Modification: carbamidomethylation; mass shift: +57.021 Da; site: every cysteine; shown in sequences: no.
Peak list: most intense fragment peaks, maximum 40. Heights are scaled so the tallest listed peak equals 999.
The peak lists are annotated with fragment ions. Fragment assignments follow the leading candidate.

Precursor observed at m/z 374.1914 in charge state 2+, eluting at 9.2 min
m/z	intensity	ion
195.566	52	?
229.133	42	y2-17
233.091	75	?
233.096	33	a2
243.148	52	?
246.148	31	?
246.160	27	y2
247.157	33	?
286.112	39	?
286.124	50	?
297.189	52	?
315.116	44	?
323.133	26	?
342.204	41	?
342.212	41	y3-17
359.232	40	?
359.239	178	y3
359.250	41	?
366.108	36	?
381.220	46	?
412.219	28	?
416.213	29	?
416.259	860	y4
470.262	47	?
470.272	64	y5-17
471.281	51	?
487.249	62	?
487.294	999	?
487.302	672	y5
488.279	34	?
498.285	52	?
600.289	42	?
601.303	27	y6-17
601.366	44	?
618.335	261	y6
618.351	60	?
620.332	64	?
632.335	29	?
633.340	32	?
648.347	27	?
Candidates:
1. EMAGLAR, firm
Modified residues: none
Monoisotopic mass: 746.3745 Da
Backbone bonds with an ion: 5 of 6
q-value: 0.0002
Protein: Probable glycine dehydrogenase (decarboxylating) subunit 1 (gcvPA, Q9A353)
Position in protein: 54-60
Species: Caulobacter vibrioides
Precursor neutral mass: 746.368 Da

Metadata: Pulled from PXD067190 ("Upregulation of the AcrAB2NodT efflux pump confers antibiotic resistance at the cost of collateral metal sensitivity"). The material is from Caulobacter vibrioides. The sample: material: whole cells (total protein fraction). Digestion enzyme: trypsin. Data acquired on timsTOF Pro.